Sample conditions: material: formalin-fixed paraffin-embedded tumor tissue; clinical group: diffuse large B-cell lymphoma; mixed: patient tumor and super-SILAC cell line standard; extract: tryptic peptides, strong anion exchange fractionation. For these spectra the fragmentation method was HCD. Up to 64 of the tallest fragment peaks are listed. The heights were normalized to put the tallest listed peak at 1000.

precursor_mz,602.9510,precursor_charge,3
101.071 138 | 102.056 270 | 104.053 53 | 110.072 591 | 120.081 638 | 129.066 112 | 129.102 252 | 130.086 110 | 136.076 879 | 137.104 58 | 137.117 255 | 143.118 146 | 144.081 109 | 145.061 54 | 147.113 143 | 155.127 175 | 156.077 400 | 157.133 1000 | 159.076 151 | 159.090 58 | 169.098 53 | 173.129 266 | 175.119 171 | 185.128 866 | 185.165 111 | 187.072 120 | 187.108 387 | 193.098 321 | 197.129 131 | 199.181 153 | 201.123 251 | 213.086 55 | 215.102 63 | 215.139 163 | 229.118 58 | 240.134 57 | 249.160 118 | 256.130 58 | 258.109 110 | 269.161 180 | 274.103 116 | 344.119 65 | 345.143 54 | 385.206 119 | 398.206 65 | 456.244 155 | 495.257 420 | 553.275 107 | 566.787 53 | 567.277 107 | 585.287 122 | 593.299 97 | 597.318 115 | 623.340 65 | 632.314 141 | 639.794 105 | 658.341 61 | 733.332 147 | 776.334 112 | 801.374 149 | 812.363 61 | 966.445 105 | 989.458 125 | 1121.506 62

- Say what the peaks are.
  156.077 y1, 269.161 y2, 398.206 y3, 495.257 y4, 632.314 y5, 989.458 y8, 639.794 y11++, 776.334 y14++, 185.128 b2, 157.133 a2, 258.109 int GEA, 274.103 int SGE, 345.143 int ASGE, 102.056 imm(E), 104.053 imm(M), 110.072 imm(H)

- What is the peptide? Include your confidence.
  ALASGEASMEDLHPEIH
Conf.: very strong, 99%
Runners-up: none

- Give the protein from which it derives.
  Spatacsin (SPG11, Q96JI7), residues 1916 to 1932.

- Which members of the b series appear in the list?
  b2.

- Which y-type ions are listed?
  y1, y2, y3, y4, y5, y8, y11 and y14.

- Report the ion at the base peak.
  m/z 157.133 corresponds to a2, i.e. the first 2 residues (AL), charge 1+, minus CO.